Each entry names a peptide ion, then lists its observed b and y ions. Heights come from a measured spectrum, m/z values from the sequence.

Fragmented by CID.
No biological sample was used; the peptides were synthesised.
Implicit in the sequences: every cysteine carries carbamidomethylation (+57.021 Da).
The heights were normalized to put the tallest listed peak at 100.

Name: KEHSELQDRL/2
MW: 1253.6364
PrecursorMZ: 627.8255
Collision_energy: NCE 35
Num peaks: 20
258.145 7 b2
288.203 23 y2
306.143 1 b5^2
395.204 15 b3
403.230 8 y3
482.236 8 b4
484.228 2 b8^2
499.257 100 y8^2
531.289 13 y4
562.278 27 b9^2
563.778 36 y9^2
611.278 25 b5
644.373 18 y5
724.362 4 b6
773.415 18 y6
852.421 4 b7
860.447 45 y7
967.448 17 b8
997.506 31 y8
1126.549 10 y9

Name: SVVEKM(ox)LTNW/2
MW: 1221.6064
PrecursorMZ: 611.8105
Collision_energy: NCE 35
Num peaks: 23
187.108 5 b2
205.097 14 y1
272.160 1 b5^2
286.176 7 b3
319.140 25 y2
402.220 2 b7^2
415.219 8 b4
420.188 26 y3
452.744 2 b8^2
469.226 3 y7^2
509.766 23 b9^2
518.760 100 y8^2
533.272 6 y4
543.314 3 b5
568.294 3 y9^2
680.307 5 y5
690.349 5 b6
803.433 44 b7
808.402 16 y6
904.481 44 b8
937.445 23 y7
1018.524 39 b9
1036.513 21 y8

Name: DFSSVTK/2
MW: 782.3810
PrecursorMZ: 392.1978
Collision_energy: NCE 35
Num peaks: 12
147.113 2 y1
248.160 2 y2
263.103 40 b2
334.684 2 y6^2
347.229 1 y3
350.135 3 b3
434.261 7 y4
437.167 1 b4
521.293 100 y5
536.235 1 b5
637.283 2 b6
668.361 1 y6

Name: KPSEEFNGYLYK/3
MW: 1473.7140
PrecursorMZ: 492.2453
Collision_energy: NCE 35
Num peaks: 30
147.113 6 y1
157.097 1 b3^2
212.134 2 y3^2
226.155 16 b2
286.140 9 b5^2
293.665 11 y4^2
310.176 36 y2
313.187 2 b3
322.176 8 y5^2
359.674 46 b6^2
379.198 19 y6^2
416.695 40 b7^2
423.260 63 y3
442.230 15 b4
445.206 18 b8^2
526.738 10 b9^2
571.272 100 b5
583.280 10 b10^2
586.324 27 y4
625.290 6 y10^2
643.345 63 y5
664.812 21 b11^2
718.341 39 b6
757.388 39 y6
832.384 4 b7
889.405 5 b8
904.456 2 y7
1033.499 1 y8
1052.468 1 b9
1165.552 1 b10